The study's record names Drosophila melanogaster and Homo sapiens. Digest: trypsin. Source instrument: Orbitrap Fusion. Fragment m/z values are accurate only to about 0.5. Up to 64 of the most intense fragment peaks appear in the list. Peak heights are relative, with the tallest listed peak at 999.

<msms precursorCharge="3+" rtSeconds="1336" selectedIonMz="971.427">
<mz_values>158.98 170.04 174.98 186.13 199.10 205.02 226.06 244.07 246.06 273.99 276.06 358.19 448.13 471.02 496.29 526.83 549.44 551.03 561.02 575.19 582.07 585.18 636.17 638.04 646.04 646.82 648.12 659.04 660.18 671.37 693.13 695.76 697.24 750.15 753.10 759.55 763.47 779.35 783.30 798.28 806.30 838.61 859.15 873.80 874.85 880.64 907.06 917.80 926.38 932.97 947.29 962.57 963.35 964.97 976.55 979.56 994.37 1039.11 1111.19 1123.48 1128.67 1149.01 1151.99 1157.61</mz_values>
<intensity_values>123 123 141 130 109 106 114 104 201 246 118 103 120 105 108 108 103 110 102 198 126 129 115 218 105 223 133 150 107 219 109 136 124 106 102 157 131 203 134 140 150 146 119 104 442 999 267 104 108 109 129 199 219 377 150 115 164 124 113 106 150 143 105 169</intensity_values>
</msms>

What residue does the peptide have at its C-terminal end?
R = arginine.

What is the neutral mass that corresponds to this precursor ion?
2911.259 Da, the result of (m/z minus 1.00728) times 3.

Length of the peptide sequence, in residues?
It has 28 residues.

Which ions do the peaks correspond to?
y1 at 174.98; y4 at 448.13; y6 at 648.12; y9 at 994.37; y12++ at 646.82; y13++ at 697.24; y18++ at 979.56; y22++ at 1157.61; y26+++ at 880.64; b2 at 273.99; b17++ at 859.15; b6-NH3 at 582.07; a2 at 246.06; b8 or y21+++ at 753.10; parent-H2O+++ at 964.97; imm W at 158.98

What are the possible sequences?
SWPGNGGPSDGSHWPTPNSSMQVTSGER - 0.99